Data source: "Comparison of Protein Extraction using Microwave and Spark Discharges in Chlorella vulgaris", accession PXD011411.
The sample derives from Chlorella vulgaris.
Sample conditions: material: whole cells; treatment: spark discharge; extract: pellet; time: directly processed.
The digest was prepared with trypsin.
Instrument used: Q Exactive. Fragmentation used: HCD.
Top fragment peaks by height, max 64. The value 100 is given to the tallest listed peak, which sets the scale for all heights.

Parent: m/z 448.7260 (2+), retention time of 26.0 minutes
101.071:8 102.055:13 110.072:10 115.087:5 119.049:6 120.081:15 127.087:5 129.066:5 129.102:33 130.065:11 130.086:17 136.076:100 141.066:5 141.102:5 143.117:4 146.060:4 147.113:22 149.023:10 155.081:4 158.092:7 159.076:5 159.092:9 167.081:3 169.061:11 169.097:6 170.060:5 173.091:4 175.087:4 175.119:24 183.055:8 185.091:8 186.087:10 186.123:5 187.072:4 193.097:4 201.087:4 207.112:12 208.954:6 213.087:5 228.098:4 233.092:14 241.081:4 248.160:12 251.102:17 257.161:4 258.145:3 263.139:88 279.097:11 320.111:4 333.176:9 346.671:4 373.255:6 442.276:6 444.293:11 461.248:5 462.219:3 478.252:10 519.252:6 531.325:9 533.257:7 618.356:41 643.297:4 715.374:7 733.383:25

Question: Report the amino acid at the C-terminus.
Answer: Arginine, symbol R.

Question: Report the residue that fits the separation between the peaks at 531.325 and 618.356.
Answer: The difference is 87.031, which corresponds to serine (S), residue mass 87.032.

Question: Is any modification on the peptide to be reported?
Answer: No, nothing to report.

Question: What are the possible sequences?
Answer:
  YDSSAVVR [confident]

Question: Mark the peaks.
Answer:
136.076: imm. Y
158.092: y1-NH3
175.119: y1
251.102: a2
257.161: y2-NH3
258.145: internal SAV
279.097: b2
373.255: y3
444.293: y4
531.325: y5
618.356: y6
715.374: y7-H2O
733.383: y7

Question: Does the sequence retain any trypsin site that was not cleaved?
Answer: Missed sites: 0.

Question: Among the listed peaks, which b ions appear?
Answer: b2.

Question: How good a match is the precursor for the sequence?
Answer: Computed m/z 448.7272, giving -2.8 ppm error.